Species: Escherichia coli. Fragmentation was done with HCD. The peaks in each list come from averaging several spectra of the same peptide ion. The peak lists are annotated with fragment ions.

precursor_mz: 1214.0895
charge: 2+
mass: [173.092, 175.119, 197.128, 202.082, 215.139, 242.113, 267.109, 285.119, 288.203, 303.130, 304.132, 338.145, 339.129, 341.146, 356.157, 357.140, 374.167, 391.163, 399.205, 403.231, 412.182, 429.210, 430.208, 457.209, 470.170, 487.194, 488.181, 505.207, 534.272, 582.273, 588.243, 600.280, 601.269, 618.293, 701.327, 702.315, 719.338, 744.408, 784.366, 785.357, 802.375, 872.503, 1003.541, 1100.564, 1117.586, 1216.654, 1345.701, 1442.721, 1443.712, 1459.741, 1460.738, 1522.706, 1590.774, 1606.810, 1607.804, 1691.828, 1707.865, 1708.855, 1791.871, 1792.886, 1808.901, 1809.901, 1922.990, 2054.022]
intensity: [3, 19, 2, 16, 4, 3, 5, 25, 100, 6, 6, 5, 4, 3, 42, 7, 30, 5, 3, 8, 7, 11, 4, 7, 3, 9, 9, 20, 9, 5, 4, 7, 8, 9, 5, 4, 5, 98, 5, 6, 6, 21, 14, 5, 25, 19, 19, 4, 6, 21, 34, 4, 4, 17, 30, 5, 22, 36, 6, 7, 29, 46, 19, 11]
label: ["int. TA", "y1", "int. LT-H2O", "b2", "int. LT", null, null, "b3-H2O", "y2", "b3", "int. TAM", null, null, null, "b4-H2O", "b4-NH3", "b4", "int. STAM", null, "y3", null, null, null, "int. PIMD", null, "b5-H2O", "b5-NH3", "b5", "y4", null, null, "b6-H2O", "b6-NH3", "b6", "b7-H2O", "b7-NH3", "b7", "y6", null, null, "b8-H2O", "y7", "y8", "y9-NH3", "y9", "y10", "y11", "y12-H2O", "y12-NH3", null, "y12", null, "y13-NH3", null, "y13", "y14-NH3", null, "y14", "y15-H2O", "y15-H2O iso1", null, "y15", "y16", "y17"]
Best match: NSTAMLTTFN(deam)EVNMKPIMDLR (very high)
Formula: C103H171N27O34S3 | Theoretical neutral mass: 2426.1644 Da | Explained intensity: 83% | Cleavages seen: 18 of 20 | Protein: Dihydrolipoyllysine-residue succinyltransferase component of 2-oxoglutarate dehydrogenase complex (sucB, P0AFG6)